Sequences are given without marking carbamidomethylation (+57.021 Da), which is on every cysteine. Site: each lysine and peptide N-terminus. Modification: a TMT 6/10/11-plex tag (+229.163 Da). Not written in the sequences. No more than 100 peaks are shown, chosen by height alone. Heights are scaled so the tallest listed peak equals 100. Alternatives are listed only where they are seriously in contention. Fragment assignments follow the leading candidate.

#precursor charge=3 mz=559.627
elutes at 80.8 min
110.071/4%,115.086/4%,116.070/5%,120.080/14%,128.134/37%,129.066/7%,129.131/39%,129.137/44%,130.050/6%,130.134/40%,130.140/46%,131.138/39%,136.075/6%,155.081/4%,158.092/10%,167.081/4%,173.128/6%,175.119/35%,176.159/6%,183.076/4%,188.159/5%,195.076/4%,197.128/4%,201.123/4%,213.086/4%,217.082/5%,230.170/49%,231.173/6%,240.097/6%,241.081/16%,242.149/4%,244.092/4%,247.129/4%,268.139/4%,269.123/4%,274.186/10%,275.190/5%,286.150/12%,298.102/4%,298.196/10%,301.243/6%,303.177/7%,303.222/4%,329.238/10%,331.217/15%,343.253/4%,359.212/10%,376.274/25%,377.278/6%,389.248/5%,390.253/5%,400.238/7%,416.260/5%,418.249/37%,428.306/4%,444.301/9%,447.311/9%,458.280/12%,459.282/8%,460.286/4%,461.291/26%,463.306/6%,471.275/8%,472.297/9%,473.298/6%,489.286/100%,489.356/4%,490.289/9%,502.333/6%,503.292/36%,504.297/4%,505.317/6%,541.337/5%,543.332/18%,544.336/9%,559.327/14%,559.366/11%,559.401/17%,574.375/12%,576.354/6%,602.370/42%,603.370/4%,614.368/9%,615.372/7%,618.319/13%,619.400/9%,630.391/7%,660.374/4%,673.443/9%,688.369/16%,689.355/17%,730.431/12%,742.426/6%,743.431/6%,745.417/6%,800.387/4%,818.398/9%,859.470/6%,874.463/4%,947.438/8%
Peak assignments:
| m/z | ion |
|---|---|
| 128.134 | reporter ion |
| 129.131 | reporter ion |
| 129.137 | reporter ion |
| 130.134 | reporter ion |
| 130.140 | reporter ion |
| 131.138 | reporter ion |
| 158.092 | y1-17 |
| 173.128 | int(SI-28) |
| 175.119 | y1 |
| 201.123 | int(SI) |
| 230.170 | tag ion |
| 231.173 | tag ion iso1 |
| 242.149 | int(LQ) |
| 286.150 | y2-17 |
| 303.177 | y2 |
| 303.222 | a1 |
| 331.217 | b1 |
| 390.253 | a2 |
| 400.238 | b2-18 |
| 416.260 | y3 |
| 418.249 | b2 |
| 461.291 | a3 |
| 471.275 | b3-18 |
| 489.286 | b3 |
| 490.289 | b3 iso1 |
| 503.292 | y4 |
| 504.297 | y4 iso1 |
| 574.375 | a4 |
| 602.370 | b4 |
| 603.370 | b4 iso1 |
| 618.319 | y5 |
| 689.355 | y6 |
| 730.431 | b5 |
| 800.387 | y7-18 |
| 818.398 | y7 |
| 859.470 | b6 |
| 947.438 | y8 |
Best match: TSALQEEADSIQR, confident, 99%
Formula: C66[13C]4H118N19[15N]O27 | Calculated mass: 1675.8580 Da | Explained intensity: 62% | Bond coverage: 12 of 12 | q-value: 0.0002 | Protein: Nesprin-2 (SYNE2, Q8WXH0) | Taxon: Homo sapiens | Observed mass: 1675.859 Da | Residues whose order the peaks leave open: none

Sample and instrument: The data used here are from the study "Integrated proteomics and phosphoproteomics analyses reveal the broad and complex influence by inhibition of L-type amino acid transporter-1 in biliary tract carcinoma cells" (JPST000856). The material is from Homo sapiens. The proteins were cleaved with trypsin. Instrument: Q Exactive.